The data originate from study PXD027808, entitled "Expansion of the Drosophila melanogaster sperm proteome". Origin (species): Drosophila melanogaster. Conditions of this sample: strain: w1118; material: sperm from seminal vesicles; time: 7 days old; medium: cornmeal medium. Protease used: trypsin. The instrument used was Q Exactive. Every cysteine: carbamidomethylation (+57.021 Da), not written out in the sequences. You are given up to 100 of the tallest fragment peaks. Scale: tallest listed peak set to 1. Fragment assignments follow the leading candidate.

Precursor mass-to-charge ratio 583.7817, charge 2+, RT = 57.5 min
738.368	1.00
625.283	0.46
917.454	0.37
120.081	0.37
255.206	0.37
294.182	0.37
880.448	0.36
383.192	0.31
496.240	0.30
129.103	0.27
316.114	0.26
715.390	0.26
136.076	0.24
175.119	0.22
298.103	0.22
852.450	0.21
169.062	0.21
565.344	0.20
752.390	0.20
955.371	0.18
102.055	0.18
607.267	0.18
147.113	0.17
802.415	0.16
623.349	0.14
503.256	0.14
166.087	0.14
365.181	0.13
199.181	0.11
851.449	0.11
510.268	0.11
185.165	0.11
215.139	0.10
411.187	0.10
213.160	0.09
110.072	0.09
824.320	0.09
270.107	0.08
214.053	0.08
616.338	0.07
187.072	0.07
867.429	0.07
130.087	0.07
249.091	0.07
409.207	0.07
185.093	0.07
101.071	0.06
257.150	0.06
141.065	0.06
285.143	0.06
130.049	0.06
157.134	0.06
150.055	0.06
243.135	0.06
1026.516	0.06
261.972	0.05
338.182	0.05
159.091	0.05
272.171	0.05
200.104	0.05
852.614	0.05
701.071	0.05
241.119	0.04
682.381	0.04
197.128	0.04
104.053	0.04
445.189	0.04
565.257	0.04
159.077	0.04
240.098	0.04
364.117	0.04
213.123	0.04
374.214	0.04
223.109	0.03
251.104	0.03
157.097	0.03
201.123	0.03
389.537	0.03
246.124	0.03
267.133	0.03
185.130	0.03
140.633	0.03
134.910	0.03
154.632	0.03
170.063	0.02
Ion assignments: 147.113 [y1]; 294.182 [y2]; 409.207 [y3]; 496.240 [y4]; 625.283 [y5]; 738.368 [y6]; 851.449 [y7]; 187.072 [b2]; 316.114 [b3]; 129.103 [y1-H2O]; 130.087 [y1-NH3]; 607.267 [y5-H2O]; 169.062 [b2-H2O]; 298.103 [b3-H2O]; 411.187 [b4-H2O]; 102.055 [a1]; 159.077 [a2]; 120.081 [imm(F)]; 170.063 [b2-H2O iso1]
Candidate peptides:
#1 EGEILESDFK (confidence 0.99)
Modifications: none; Elemental formula: C51H79N11O20; Calculated mass: 1165.5503 Da; Precursor mass error: -1.2 ppm; Source protein: GH12158p (anon-WO0140519.42, Q9VFT7); Residues: 543-552; Organism: Drosophila melanogaster; Observed mass: 1165.549 Da; Residues whose order the peaks leave open: E1-G2